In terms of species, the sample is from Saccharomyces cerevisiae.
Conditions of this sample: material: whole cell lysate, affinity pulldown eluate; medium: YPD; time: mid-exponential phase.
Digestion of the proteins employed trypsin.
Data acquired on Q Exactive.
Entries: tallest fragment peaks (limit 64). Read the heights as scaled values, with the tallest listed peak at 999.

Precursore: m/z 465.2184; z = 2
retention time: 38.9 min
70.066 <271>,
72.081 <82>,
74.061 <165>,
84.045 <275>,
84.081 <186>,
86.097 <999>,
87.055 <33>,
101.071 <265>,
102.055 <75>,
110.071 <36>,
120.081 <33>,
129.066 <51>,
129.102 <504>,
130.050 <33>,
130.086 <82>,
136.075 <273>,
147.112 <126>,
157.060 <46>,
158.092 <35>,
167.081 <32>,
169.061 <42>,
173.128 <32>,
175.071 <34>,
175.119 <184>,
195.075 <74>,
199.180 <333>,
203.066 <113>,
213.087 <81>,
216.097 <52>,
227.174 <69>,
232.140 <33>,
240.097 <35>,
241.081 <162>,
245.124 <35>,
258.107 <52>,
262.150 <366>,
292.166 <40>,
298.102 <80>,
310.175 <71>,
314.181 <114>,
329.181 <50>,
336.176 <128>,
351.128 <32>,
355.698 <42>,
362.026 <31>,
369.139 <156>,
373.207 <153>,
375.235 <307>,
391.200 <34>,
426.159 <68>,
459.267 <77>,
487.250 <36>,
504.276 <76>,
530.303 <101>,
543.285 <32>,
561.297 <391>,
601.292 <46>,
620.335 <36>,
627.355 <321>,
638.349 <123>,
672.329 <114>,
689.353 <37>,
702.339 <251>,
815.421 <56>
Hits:
- [Gln->pyro-Glu]-QEQGEISR (prob. 0.99)
PTMs: cyclisation to pyroglutamate on the N-terminus; Formula: C37H60N12O16; Monoisotopic mass: 928.4250 Da; Matched intensity: 47%; Cleavages seen: 6 of 7; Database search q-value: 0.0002; Organism: Saccharomyces cerevisiae; Stretches of unproven order: Q1-E2
Peaks accounted for:
86.097 immonium L/I
561.297 y5
262.150 y2
375.235 y3
84.045 a1
101.071 immonium Q
175.119 y1
241.081 b2
369.139 b3
336.176 y6-H2O^2
672.329 y6-NH3
213.087 a2
504.276 y4
102.055 immonium E
426.159 b4
258.107 internal-EQ
689.353 y6
487.250 y4-NH3
245.124 y2-NH3
158.092 y1-NH3
240.097 internal-EQ-H2O
351.128 b3-H2O
543.285 y5-H2O